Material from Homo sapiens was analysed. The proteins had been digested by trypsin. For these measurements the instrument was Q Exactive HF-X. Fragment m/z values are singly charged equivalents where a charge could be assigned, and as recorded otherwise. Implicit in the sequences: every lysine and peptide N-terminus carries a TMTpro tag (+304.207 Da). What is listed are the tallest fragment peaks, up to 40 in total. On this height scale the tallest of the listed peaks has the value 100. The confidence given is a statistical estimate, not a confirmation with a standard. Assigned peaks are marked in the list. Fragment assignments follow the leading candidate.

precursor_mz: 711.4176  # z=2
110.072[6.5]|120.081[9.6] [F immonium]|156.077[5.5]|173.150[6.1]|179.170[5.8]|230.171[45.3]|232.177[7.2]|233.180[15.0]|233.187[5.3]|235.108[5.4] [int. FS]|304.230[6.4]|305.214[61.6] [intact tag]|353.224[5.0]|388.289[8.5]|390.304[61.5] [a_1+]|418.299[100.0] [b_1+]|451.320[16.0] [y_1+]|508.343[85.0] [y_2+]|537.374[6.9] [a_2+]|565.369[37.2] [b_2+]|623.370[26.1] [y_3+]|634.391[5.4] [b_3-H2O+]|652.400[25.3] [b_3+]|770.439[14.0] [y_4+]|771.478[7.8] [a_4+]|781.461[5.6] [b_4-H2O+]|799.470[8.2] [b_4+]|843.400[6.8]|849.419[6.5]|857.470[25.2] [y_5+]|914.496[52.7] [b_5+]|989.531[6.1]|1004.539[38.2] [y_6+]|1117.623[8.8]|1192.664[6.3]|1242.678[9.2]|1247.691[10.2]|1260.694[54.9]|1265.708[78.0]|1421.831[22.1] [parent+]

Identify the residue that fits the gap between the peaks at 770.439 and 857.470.
Measured gap 87.031 versus residue mass 87.032: a match to serine (S).

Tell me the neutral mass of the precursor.
1420.821 Da = 2 × (m/z − 1.00728).

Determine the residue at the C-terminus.
It is lysine (K).

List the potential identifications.
IFSFDGK
ID confidence: very high, 99%

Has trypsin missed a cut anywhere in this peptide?
The peptide contains none.

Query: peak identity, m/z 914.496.
The peak at m/z 914.496 belongs to b_5+, i.e. the first 5 residues (IFSFD), charge 1+.

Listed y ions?
y1, y2, y3, y4, y5 and y6.

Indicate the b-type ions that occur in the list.
b1, b2, b3, b4 and b5.